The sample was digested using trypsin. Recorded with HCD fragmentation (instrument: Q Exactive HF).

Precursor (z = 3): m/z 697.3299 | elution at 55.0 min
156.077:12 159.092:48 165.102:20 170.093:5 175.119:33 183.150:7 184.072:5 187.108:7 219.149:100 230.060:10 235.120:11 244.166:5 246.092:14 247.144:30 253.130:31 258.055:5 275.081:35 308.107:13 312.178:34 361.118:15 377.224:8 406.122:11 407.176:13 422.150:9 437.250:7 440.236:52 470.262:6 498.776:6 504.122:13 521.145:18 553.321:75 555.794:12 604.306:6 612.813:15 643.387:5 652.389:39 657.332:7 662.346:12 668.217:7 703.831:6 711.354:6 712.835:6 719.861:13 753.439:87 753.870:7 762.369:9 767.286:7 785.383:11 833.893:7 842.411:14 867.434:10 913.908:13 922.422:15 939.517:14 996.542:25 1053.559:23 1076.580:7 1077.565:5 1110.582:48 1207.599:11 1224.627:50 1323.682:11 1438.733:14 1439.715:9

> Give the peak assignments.
175.119: y1+ +R, 312.178: y2+ +H, 440.236: y3+ +Q, 553.321: y4+ +I, 652.389: y5+ +V, 753.439: y6+ +T, 377.224: y6++, 939.517: y7+ +W, 470.262: y7++, 996.542: y8+ +G, 498.776: y8++, 1053.559: y9+ +G, 1110.582: y10+ +G, 555.794: y10++, 1224.627: y11+ +N, 612.813: y11++, 1323.682: y12+ +V, 662.346: y12++, 1438.733: y13+ +D, 719.861: y13++, 785.383: y14++ +M, 842.411: y15++ +N, 922.422: y16++ +C[Carbamidomethyl], 247.144: b2+ +VF, 407.176: b3+ +C[Carbamidomethyl], 767.286: b6+ +NMD, 1207.599: y11-NH3+, 604.306: y11-NH3++, 711.354: y13-NH3++, 833.893: y15-NH3++, 913.908: y16-NH3++, 219.149: a2+, 246.092: internal-NM, 275.081: internal-C[Carbamidomethyl]N, 308.107: internal-FC[Carbamidomethyl], 361.118: internal-NMD, 406.122: internal-C[Carbamidomethyl]NM, 422.150: internal-FC[Carbamidomethyl]N, 159.092: immonium W

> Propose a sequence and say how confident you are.
#1 VFC[Carbamidomethyl]NMDVNGGGWTVIQHR	99%

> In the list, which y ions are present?
y1, y2, y3, y4, y5, y6, y7, y8, y9, y10, y11, y12, y13, y14, y15 and y16.

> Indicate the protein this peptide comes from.
Angiopoietin-1 (Angpt1, O08538), residues 313 to 330; it is shared, with other genes numbering 1.

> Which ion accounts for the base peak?
mz=219.149; ion=a2+; description=the first 2 residues (VF), charge 1+, minus CO

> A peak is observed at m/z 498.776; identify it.
m/z 498.776 corresponds to y8++, i.e. the last 8 residues (GWTVIQHR), charge 2+.